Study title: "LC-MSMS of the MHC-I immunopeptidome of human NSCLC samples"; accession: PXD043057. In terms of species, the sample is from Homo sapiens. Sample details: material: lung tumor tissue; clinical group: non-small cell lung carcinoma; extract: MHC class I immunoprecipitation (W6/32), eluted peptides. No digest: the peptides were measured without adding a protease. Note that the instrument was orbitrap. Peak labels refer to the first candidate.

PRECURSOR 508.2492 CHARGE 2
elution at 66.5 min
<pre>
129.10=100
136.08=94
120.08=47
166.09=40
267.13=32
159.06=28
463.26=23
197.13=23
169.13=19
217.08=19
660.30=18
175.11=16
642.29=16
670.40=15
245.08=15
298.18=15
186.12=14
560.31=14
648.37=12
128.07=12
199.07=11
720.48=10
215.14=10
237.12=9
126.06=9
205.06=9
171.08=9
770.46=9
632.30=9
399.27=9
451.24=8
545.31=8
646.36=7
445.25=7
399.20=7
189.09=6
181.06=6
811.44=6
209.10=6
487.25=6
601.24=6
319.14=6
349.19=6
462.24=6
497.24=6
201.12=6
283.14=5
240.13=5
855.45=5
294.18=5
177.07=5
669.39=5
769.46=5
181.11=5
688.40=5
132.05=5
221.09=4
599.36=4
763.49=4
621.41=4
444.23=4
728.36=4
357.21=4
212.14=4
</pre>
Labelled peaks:
166.09,y1
267.13,y2
463.26,y4
648.37,y6
811.44,y7
205.06,b2
445.25,y4-18
177.07,a2
298.18,PVT internal
349.19,YGK internal
120.08,imm. F
136.08,imm. Y
Best match: CTYGKPVTF [99%]
Mods: none
Intensity explained: 35%
Bond coverage: 5 of 8
Protein: TM2 domain-containing protein 3 (TM2D3, Q9BRN9)
Location: 90-98
Precursor neutral mass: 1014.484 Da
Residues whose order the peaks leave open: C1-T2, G4-K5, P6-V7